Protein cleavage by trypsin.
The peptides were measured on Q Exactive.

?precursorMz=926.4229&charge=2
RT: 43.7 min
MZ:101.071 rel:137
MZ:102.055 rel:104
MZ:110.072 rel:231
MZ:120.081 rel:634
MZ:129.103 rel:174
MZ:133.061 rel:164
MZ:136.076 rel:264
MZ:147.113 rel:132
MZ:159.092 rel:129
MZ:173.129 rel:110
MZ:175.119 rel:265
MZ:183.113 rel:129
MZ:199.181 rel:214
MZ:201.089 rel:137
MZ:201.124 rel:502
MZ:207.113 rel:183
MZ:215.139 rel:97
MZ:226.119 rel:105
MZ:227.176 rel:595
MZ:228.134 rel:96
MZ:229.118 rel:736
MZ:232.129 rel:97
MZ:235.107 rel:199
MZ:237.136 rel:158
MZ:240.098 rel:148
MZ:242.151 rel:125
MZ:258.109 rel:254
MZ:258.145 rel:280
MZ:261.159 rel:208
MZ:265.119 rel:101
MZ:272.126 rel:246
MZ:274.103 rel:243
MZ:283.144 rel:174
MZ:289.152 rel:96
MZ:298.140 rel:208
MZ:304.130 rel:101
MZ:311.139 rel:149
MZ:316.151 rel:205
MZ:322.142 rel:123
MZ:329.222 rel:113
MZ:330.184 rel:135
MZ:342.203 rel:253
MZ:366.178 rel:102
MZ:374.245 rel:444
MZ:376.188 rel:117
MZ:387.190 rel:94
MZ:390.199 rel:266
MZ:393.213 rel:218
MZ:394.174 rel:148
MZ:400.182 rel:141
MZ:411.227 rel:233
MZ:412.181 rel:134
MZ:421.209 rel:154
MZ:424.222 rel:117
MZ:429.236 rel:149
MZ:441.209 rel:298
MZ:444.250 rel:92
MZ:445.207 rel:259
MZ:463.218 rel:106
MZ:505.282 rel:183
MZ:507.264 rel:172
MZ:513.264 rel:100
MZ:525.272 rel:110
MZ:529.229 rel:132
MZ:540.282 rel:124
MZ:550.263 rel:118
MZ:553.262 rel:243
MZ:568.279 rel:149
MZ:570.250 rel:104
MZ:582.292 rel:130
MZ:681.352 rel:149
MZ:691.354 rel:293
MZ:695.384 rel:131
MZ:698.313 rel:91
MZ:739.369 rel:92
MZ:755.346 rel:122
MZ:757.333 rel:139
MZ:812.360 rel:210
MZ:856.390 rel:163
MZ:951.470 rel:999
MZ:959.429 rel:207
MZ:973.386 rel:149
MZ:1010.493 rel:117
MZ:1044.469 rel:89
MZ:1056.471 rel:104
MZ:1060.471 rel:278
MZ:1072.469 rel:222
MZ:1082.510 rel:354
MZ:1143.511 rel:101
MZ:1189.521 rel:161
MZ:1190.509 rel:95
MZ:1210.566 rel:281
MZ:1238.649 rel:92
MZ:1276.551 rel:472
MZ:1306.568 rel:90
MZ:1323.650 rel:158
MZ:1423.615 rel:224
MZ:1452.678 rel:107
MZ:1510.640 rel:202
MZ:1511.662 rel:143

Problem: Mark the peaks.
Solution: 441.209 (y4), 570.250 (y5), 698.313 (y6), 812.360 (y7), 959.429 (y8), 1060.471 (y9), 1189.521 (y10), 1276.551 (y11), 1423.615 (y12), 1510.640 (y13), 229.118 (b2), 342.203 (b3), 429.236 (b4), 411.227 (b4-H2O), 201.124 (a2), 298.140 (internal DLS-H2O), 304.130 (internal SFS-H2O), 316.151 (internal DLS), 322.142 (internal SFS), 366.178 (internal EHV), 463.218 (internal DLSF), 101.071 (immonium Q), 102.055 (immonium E), 110.072 (immonium H), 120.081 (immonium F)

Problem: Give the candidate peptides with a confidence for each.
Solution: LDLSFSETFNQEHVAD
Match confidence: 0.99